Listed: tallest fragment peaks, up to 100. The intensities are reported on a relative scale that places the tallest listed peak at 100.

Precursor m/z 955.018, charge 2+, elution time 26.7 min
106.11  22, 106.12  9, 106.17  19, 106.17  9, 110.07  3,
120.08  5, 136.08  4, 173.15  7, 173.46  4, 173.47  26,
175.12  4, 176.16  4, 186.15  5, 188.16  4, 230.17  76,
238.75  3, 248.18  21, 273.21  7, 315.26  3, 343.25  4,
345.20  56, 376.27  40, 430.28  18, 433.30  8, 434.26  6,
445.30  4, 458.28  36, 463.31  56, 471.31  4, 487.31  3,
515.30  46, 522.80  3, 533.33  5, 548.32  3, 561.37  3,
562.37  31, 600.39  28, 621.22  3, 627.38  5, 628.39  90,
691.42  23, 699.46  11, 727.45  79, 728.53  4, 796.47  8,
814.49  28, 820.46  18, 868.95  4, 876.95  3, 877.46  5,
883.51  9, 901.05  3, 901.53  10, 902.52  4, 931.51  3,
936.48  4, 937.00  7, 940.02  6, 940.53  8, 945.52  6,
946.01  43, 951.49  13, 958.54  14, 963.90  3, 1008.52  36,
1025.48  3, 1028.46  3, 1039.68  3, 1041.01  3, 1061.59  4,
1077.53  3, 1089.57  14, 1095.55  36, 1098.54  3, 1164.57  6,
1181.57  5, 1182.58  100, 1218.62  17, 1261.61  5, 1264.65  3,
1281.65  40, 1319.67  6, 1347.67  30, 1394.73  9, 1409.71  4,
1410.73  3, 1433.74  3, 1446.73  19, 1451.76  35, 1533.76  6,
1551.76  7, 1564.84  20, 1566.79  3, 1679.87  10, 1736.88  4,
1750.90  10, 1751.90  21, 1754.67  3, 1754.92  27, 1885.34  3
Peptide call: [TMT6plex]-DLGLVSSGMEEVSK[TMT6plex]
Match probability: 99%
Also possible: none close
Mods: a TMT 6/10/11-plex tag on the N-terminus and a TMT 6/10/11-plex tag on K14
Theoretical neutral mass: 1908.0280 Da
Share of listed intensity explained: 74%
Cleavages seen: 13 of 13
Organism: Chaetomium thermophilum
Residues whose order the peaks leave open: none
Matched peaks:
376.27,y1
463.31,y2
562.37,y3
691.42,y4
820.46,y5
951.49,y6
1008.52,y7
1095.55,y8
1182.58,y9
1281.65,y10
1394.73,y11
1451.76,y12
1564.84,y13
345.20,b1
458.28,b2
515.30,b3
628.39,b4
727.45,b5
814.49,b6
958.54,b8
1089.57,b9
1218.62,b10
1347.67,b11
1446.73,b12
1533.76,b13
445.30,y2-H2O
1164.57,y9-H2O
1433.74,y12-H2O
796.47,b6-H2O
883.51,b7-H2O
940.53,b8-H2O
430.28,a2
487.31,a3
600.39,a4
699.46,a5
1061.59,a9
1319.67,a11
946.01,parent-H2O^2+
230.17,tag ion

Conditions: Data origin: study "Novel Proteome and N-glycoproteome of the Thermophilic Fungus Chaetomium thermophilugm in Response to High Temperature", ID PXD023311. The biological source of the sample is Thermochaetoides thermophila. Recorded for this sample: strain: CGMCC 3.17990; material: mycelium; medium: CCM medium; time: 3 days growth; temperature: 30, 50 and 55 °C mixed in one TMT set; fraction: 14. enzyme=trypsin. Spectra were recorded on Q Exactive Plus using HCD fragmentation.